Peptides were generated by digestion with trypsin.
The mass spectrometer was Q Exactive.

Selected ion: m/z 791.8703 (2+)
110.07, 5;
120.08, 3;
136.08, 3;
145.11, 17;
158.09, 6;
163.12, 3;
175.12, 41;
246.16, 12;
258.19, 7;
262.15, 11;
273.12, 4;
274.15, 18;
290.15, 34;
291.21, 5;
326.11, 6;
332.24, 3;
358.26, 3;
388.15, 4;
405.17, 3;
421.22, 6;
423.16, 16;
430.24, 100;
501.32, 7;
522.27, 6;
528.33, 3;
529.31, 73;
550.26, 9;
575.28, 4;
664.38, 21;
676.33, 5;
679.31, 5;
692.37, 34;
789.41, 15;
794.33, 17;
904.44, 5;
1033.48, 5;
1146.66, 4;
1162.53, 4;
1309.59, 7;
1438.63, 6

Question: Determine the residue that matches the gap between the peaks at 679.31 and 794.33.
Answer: The peaks are 115.02 apart, matching aspartate (D) with residue mass 115.03.

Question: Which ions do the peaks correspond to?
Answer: [(120.08, "imm. F"), (145.11, "tag ion"), (158.09, "y1-NH3"), (175.12, "y1"), (246.16, "a1"), (273.12, "y2-NH3"), (274.15, "b1"), (290.15, "y2"), (388.15, "y3-NH3"), (405.17, "y3"), (421.22, "b2"), (522.27, "a3"), (550.26, "b3"), (575.28, "y5"), (676.33, "y6"), (679.31, "b4"), (789.41, "y7"), (794.33, "b5"), (904.44, "y8"), (1033.48, "y9"), (1162.53, "y10"), (1309.59, "y11")]

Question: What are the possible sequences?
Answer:
- (itraq4)-EFEEDLTGIDDR (prob. 0.99)

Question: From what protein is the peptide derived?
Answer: Retinol-binding protein 1 (Rbp1, Q00915), residues 70 to 81.

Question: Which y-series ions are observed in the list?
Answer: y1, y2, y3, y5, y6, y7, y8, y9, y10 and y11.

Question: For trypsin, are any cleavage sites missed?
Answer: It has none.